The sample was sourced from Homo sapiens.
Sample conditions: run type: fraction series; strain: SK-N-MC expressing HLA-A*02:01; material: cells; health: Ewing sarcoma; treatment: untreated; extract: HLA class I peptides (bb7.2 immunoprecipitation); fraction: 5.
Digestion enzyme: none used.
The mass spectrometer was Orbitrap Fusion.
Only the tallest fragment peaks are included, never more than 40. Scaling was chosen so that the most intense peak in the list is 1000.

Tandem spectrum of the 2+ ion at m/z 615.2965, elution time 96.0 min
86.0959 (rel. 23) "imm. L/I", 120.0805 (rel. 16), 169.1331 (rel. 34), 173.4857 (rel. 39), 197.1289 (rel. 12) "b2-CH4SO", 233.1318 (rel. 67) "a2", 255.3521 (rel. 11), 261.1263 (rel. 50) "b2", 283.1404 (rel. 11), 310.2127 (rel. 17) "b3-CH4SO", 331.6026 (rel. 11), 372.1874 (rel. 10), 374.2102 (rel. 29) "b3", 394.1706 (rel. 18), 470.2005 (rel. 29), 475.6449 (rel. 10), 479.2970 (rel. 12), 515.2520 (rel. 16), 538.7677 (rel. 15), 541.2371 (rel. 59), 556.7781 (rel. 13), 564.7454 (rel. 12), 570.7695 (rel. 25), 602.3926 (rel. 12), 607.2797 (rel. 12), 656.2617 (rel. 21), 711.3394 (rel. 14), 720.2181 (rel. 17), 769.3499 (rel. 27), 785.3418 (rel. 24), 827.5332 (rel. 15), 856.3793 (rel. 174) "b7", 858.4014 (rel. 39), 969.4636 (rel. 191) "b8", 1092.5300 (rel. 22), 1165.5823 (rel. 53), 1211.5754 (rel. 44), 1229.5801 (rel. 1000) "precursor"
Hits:
#1 M(+15.99)LLETDHINQ, probability 0.90
Elemental formula: C51H84N14O19S
Monoisotopic mass: 1228.5758 Da
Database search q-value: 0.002
Protein: Mediator of RNA polymerase II transcription subunit 23 (MED23, Q9ULK4)
Location: 796-805
Species: Homo sapiens
Measured neutral mass: 1228.578 Da
Order not fixed by the main ion series: M1-L2, E4-H7, N9-Q10